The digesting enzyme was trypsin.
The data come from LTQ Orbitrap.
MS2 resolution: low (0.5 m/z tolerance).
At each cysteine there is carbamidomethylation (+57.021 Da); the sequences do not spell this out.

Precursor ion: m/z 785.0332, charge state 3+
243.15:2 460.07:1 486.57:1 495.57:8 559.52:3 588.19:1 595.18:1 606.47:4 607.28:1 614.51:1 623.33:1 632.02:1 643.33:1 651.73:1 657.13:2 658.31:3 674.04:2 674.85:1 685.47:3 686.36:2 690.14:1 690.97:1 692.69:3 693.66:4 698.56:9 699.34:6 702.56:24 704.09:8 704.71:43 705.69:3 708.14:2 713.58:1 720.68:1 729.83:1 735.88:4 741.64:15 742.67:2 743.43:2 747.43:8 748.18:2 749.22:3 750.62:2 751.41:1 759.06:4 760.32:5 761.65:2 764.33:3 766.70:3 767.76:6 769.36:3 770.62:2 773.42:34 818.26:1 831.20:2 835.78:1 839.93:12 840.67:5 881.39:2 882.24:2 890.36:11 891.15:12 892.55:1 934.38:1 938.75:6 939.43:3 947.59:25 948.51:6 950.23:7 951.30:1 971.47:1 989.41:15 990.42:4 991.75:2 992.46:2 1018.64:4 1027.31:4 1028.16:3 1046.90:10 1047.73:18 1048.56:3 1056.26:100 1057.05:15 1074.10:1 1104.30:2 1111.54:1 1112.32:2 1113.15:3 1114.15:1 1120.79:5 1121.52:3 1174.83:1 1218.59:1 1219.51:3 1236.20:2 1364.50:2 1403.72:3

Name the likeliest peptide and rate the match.
LEGCNTCDGTGAKPGTKPTTCK (confident)

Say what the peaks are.
y5 = 606.47, y9 = 989.41, y9^2 = 495.57, y10^2 = 559.52, y14 = 1403.72, y14^2 = 702.56, y16^2 = 839.93, y17^2 = 890.36, y18^2 = 947.59, y20^2 = 1056.26, y20^3 = 704.71, y21^2 = 1120.79, y21^3 = 747.43, b8 = 950.23, y20-H2O^2 = 1046.90, y20-H2O^3 = 698.56, b6-NH3 = 658.31, y5 iso1 = 607.28, b8 iso1 = 951.30

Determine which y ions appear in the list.
y5, y9, y10, y14, y16, y17, y18, y20 and y21.

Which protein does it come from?
Chaperone protein dnaJ A7A, chloroplastic (DJA7A, P0DO01), residues 227 to 248.

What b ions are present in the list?
b8.